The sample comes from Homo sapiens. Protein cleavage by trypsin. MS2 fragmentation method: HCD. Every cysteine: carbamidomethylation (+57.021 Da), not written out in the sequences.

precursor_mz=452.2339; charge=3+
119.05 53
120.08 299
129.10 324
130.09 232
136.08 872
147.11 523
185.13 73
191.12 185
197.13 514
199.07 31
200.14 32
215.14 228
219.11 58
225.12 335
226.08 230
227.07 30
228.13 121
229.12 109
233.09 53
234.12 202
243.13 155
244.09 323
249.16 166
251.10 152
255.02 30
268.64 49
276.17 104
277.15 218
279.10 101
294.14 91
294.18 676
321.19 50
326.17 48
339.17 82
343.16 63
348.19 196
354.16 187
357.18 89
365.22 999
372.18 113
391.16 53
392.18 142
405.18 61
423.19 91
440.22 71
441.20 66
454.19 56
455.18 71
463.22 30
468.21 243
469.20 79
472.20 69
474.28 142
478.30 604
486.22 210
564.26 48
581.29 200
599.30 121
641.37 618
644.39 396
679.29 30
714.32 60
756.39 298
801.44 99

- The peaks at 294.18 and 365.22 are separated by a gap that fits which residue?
  The gap is 71.04, which matches alanine (A), residue mass 71.04.

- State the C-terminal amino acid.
  K = lysine.

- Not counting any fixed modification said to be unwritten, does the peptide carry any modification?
  No, none.

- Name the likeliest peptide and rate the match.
  ELENLDYLAFK
Confidence in the match: 0.99

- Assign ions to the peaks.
  y1 (147.11), y2 (294.18), y3 (365.22), y4 (478.30), y5 (641.37), y5++ (321.19), y6 (756.39), b2 (243.13), b3 (372.18), b4 (486.22), b5 (599.30), b6 (714.32), y1-H2O (129.10), y1-NH3 (130.09), y2-H2O (276.17), y2-NH3 (277.15), y3-NH3 (348.19), b2-H2O (225.12), b3-H2O (354.16), b4-H2O (468.21), b5-H2O (581.29), a2 (215.14), int(LA) (185.13), int(AF-CO) (191.12), int(NL-CO) (200.14), int(AF) (219.11), int(EN-H2O) (226.08), int(NL) (228.13), int(LD) (229.12), int(EN) (244.09), int(DY-CO) (251.10), int(DY) (279.10), int(LEN-H2O) (339.17), int(NLD) (343.16), int(LEN) (357.18), int(LDY) (392.18), int(DYLA) (463.22), int(ENLD) (472.20), Imm-F (120.08), Imm-Y (136.08)

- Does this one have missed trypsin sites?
  Missed cleavages: none.